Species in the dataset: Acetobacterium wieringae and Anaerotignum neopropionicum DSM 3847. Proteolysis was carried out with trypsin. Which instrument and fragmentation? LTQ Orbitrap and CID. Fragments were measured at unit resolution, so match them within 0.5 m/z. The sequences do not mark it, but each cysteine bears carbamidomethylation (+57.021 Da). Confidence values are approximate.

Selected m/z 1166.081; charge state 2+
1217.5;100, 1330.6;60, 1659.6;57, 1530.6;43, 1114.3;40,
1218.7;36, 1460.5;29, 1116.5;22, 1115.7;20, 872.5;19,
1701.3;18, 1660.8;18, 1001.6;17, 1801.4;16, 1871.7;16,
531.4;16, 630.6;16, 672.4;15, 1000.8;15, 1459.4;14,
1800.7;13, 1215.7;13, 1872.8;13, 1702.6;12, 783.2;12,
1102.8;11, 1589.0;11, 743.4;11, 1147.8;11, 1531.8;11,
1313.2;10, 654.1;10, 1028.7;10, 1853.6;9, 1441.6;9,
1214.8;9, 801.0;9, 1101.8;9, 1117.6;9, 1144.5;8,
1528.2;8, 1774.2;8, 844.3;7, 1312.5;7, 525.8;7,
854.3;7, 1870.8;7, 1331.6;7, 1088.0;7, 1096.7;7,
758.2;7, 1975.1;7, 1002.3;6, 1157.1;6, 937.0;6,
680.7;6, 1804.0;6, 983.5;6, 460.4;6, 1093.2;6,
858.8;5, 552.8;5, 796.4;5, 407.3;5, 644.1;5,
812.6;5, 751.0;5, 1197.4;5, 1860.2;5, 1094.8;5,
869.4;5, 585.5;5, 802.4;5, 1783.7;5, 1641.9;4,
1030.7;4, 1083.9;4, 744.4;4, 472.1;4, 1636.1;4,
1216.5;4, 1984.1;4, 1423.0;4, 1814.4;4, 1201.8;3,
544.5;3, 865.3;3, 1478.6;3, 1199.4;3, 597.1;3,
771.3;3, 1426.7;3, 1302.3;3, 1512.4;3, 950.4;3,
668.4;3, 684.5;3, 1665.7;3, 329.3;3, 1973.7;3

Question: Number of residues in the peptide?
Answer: Number of residues: 22.

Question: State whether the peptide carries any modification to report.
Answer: None to report.

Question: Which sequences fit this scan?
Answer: GAEVDSLEAEITDEEIVAELAK
P(correct): 0.99
Alternative assignments: none

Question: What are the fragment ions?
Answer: 329.3 (a(4)), 460.4 (y(4)), 472.1 (b(5)), 531.4 (y(5)), 630.6 (y(6)), 654.1 (b(7)-H2O), 672.4 (b(7)), 743.4 (y(7)), 744.4 (y(7) iso1), 783.2 (b(8)-H2O), 844.3 (a(9)), 854.3 (b(9)-H2O), 872.5 (y(8) or b(9)), 1001.6 (y(9)), 1028.7 (y(19)-H2O++), 1114.3 (b(11)), 1116.5 (y(10)), 1117.6 (y(10) iso1), 1157.1 (prec-H2O++), 1197.4 (b(12)-H2O), 1215.7 (b(12)), 1217.5 (y(11)), 1330.6 (y(12)), 1331.6 (y(12) iso1), 1441.6 (b(14)-H2O or y(13)-H2O), 1459.4 (b(14) or y(13)), 1530.6 (y(14)), 1531.8 (y(14) iso1), 1641.9 (y(15)-H2O), 1659.6 (y(15)), 1800.7 (b(17)), 1853.6 (b(18)-H2O), 1871.7 (b(18)), 1872.8 (b(18) iso1)

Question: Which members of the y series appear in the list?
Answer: y4, y5, y6, y7, y9, y10, y11, y12, y14 and y15.

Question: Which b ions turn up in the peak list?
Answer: b5, b7, b11, b12, b17 and b18.

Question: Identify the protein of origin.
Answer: Trigger factor (tig, A0A5D0WVK8, Acetobacterium wieringae), residues 131 to 152.